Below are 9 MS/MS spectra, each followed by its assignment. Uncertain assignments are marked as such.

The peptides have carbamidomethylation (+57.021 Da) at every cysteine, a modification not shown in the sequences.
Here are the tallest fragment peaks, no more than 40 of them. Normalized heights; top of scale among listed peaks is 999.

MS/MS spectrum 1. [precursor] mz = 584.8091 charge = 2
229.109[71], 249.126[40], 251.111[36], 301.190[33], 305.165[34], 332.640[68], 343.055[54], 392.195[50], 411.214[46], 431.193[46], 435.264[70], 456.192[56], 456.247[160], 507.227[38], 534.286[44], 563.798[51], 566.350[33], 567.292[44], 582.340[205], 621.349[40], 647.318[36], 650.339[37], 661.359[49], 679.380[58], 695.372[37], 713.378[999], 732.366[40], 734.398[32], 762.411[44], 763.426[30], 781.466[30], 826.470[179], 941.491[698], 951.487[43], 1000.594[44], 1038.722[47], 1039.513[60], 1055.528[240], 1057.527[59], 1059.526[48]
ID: INDIMFLFR
Estimated probability: 99%
Interpreted peaks:
435.264 y3
582.340 y4
713.378 y5
826.470 y6
941.491 y7
1055.528 y8
456.247 b4
305.165 y2-NH3
507.227 DIMF internal

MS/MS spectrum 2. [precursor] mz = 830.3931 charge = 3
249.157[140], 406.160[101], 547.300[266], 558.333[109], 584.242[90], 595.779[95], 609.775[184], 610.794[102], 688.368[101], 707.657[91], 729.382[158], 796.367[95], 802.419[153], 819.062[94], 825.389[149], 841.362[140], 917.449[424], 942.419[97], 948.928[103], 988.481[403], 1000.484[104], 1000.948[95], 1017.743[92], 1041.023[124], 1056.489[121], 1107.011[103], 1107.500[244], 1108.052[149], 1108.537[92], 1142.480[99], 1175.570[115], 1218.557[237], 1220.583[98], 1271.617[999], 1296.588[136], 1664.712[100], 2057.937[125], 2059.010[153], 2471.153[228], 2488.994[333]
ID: YLTLTHNCNTPWADNWLVDR
Estimated probability: 90%
Interpreted peaks:
688.368 y5
802.419 y6
917.449 y7
988.481 y8
1271.617 y10
1056.489 y17(2+)
1107.011 y18(2+)
729.382 b6
1218.557 b10
609.775 b10(2+)
249.157 a2
584.242 PWADN internal

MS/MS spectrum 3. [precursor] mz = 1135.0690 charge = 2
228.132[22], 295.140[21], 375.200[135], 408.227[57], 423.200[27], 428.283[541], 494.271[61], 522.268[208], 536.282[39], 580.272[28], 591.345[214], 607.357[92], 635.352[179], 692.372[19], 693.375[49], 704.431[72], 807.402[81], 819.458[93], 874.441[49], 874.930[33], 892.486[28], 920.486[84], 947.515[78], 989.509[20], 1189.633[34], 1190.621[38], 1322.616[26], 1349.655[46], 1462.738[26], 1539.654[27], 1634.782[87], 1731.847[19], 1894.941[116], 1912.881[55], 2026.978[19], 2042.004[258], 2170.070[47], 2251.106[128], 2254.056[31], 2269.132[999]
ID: VQFFIGDLCNQQDLYPALK
Estimated probability: 99%
Interpreted peaks:
428.283 y4
591.345 y5
704.431 y6
819.458 y7
947.515 y8
1189.633 y10
1349.655 y11
1462.738 y12
1634.782 y14
874.441 y15(2+)
1894.941 y16
2042.004 y17
2170.070 y18
228.132 b2
375.200 b3
522.268 b4
635.352 b5
692.372 b6
807.402 b7
920.486 b8
1322.616 b11
494.271 a4
607.357 a5
892.486 a8
2269.132 parent
408.227 FFI internal
423.200 QFF internal
536.282 QFFI internal

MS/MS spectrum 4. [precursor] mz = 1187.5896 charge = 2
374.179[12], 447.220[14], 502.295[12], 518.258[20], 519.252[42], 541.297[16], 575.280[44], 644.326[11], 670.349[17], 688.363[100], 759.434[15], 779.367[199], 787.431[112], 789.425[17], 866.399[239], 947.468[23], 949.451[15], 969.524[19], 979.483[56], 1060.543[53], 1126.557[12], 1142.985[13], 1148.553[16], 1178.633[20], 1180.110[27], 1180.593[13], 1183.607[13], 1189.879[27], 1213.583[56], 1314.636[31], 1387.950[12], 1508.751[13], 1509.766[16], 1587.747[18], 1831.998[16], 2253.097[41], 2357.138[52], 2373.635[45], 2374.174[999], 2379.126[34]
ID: LFADAGLVCITSFISPYTQDR
Estimated probability: 99%
Interpreted peaks:
519.252 y4
779.367 y6
866.399 y7
979.483 y8
1126.557 y9
1213.583 y10
1314.636 y11
1587.747 y13
447.220 b4
518.258 b5
575.280 b6
688.363 b7
787.431 b8
947.468 b9
1060.543 b10
670.349 b7-H2O
759.434 a8
2374.174 parent

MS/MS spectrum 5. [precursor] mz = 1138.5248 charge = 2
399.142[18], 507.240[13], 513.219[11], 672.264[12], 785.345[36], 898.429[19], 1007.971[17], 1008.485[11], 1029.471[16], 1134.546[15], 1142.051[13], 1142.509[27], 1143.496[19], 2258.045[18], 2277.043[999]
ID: TCHLCLLEDPSLGCISGSEK
Estimated probability: 90%
Interpreted peaks:
507.240 y5
1134.546 y11
1007.971 y18(2+)
399.142 b3
672.264 b5
785.345 b6
898.429 b7
1142.509 b9

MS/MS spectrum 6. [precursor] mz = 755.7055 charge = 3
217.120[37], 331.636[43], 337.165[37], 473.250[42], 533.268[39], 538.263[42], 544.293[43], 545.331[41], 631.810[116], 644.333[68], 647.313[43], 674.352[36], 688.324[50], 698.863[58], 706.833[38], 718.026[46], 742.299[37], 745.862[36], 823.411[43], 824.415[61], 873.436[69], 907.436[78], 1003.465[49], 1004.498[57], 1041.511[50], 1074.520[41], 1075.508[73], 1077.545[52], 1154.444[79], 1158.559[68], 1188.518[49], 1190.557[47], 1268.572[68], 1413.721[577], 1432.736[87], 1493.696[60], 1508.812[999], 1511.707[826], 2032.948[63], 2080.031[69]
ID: NAFTSVHPTHVAPFDTAHTSK
Estimated probability: 90%
Interpreted peaks:
644.333 y6
1003.465 y9
1074.520 y10
823.411 y15(2+)
2080.031 y19
631.810 b12(2+)
217.120 y2-NH3
647.313 y12-NH3(2+)
745.862 y14-H2O(2+)
907.436 y17-H2O(2+)
1075.508 b10-NH3

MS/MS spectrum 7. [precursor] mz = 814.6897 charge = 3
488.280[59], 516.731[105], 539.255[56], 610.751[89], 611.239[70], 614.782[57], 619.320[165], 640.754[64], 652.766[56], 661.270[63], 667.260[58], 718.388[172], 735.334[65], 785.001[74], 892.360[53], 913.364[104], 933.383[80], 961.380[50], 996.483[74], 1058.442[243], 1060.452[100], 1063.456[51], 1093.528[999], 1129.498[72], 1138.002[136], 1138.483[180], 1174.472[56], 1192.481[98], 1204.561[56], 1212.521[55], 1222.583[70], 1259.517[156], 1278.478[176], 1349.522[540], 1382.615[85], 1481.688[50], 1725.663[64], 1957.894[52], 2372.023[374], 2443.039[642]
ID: APSACKEGCVCEPDYVMLNNK
Estimated probability: 90%
Interpreted peaks:
488.280 y4
619.320 y5
718.388 y6
996.483 y8
1093.528 y9
1222.583 y10
1382.615 y11
1481.688 y12
1058.442 y17(2+)
961.380 b9
1060.452 b10
610.751 b11(2+)
1349.522 b12
1204.561 y10-H2O
933.383 a9

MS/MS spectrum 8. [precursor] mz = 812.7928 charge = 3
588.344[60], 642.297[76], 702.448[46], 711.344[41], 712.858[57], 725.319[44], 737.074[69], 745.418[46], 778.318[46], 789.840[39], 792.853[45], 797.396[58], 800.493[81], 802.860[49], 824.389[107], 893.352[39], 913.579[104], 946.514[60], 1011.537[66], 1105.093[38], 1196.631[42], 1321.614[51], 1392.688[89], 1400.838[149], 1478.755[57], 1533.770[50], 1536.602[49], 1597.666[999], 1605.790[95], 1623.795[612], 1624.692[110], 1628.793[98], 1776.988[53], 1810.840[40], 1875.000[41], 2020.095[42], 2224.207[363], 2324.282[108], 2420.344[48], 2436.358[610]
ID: IVFGKDYNVSANSKLVIITAGAR
Estimated probability: 90%
Interpreted peaks:
588.344 y6
800.493 y8
913.579 y9
1400.838 y14
1776.988 y17
946.514 y18(2+)
2020.095 y19
2224.207 y21
1875.000 y18-NH3
2436.358 parent

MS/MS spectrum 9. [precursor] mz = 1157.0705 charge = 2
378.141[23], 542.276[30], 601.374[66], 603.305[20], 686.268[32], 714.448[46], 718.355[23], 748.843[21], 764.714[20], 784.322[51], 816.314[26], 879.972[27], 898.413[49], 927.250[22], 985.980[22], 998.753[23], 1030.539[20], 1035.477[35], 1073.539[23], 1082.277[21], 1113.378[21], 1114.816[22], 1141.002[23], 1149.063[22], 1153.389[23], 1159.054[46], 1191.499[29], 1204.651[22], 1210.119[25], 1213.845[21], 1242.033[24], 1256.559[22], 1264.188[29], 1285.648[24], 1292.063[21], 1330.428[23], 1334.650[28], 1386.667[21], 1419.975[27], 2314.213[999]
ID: IIFNIIDSDQSGLISMDEFR
Estimated probability: 60%
Interpreted peaks:
784.322 y6
601.374 b5
714.448 b6
1035.477 y18-NH3(2+)
1285.648 b12-H2O

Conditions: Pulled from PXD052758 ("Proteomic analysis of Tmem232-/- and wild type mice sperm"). organism=Mus musculus. For digestion, trypsin was used. Data acquired on timsTOF Pro. Where isotope peaks gave a fragment's charge, it was converted to its singly charged m/z.